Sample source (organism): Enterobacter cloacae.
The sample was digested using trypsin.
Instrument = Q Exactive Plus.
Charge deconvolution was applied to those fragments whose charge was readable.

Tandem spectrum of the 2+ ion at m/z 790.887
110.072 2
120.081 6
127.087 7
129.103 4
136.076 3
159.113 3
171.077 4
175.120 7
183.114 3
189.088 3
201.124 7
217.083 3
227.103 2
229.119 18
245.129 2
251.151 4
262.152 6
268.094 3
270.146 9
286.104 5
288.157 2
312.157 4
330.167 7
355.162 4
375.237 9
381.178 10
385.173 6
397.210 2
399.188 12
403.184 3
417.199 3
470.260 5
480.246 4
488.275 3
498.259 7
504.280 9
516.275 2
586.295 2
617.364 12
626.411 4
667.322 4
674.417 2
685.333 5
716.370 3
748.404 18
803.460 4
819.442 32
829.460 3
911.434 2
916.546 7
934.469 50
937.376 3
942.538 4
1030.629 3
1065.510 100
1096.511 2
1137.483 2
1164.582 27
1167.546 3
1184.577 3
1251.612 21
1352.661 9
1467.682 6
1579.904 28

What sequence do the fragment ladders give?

With m/z 790.887 and charge 2+, the precursor has a neutral mass of 1579.759 Da.

Start at 19.018 (water plus a proton) and follow the y series from the C-terminus:
y1 175.120: +156.102 = R
y2 262.152: +87.032 = S
y3 375.237: +113.085 = L/I
y4 504.280: +129.043 = E
y5 617.364: +113.084 = L/I
y6 748.404: +131.040 = M
y7 819.442: +71.038 = A
y8 934.469: +115.027 = D
y9 1065.510: +131.041 = M
y10 1164.582: +99.072 = V
y11 1251.612: +87.030 = S
y12 1352.661: +101.049 = T
y13 1467.682: +115.021 = D
Last y ion to whole peptide (MH+): 113.08 = L/I

b ladder as read from the N-terminus, with a proton (1.007) as the base:
b2 229.119: +228.112 = a gap (could be D + L/I, or E + V, or M + P, in either order)
b3 330.167: +101.048 = T
b4 417.199: +87.032 = S

The peptide in the match is LDTSVMDAMLELSR, at 1579.759 Da by calculation. The masses do not tell L from I, so that choice is not read from the ladders.

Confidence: very strong, 99%
Explained peaks:
171.077	internal-TS-H2O
175.120	y1
189.088	internal-TS
201.124	a2
217.083	internal-DT
229.119	b2
245.129	y2-NH3
262.152	y2
270.146	internal-TSV-H2O
288.157	internal-TSV
312.157	b3-H2O
330.167	b3
375.237	y3
399.188	b4-H2O
403.184	internal-DTSV
417.199	b4
498.259	b5-H2O
504.280	y4
617.364	y5
748.404	y6
819.442	y7
934.469	y8
1065.510	y9
1164.582	y10
1251.612	y11
1352.661	y12
1467.682	y13